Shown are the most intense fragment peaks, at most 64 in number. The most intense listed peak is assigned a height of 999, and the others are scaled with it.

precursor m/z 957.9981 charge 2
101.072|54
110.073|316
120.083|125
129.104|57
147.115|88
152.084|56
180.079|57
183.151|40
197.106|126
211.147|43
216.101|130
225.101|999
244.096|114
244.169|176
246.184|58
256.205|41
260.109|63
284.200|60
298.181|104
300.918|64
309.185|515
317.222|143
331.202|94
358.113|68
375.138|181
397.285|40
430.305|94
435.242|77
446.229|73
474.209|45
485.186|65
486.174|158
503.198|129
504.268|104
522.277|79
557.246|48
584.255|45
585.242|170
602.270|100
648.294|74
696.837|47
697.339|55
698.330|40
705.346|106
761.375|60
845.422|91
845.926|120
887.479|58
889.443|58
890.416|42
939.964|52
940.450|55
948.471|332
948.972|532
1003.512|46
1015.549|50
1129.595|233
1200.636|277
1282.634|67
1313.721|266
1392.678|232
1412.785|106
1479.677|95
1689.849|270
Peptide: QDMQVLANQNDEVIAVK [99%]
Formula: C80H135N23O29S; Calculated mass: 1913.9517 Da; Error: +15.6 ppm; Cleavages seen: 11 of 16; Order taken from the database: Q1-D2, Q9-V13
Fragment ions: 101.072 (a1), 129.104 (y1-H2O), 147.115 (y1), 216.101 (a2), 244.096 (b2), 246.184 (y2), 284.200 (int. VLA), 317.222 (y3), 358.113 (b3-NH3), 375.138 (b3), 430.305 (y4), 435.242 (y8-H2O^2+), 474.209 (int. DMQV), 485.186 (b4-H2O), 486.174 (b4-NH3), 503.198 (b4), 584.255 (b5-H2O), 585.242 (b5-NH3), 602.270 (b5), 697.339 (b6-H2O), 698.330 (b6-NH3), 1015.549 (y9), 1129.595 (y10), 1200.636 (y11), 1313.721 (y12), 1412.785 (y13)

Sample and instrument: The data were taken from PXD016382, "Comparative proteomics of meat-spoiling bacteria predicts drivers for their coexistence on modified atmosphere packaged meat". Conditions of this sample: material: bacterial cells; medium: meat simulation medium; time: exponential growth phase. Proteins were subjected to digestion with trypsin. For these measurements the instrument was Q Exactive HF-X and fragmentation was done by HCD.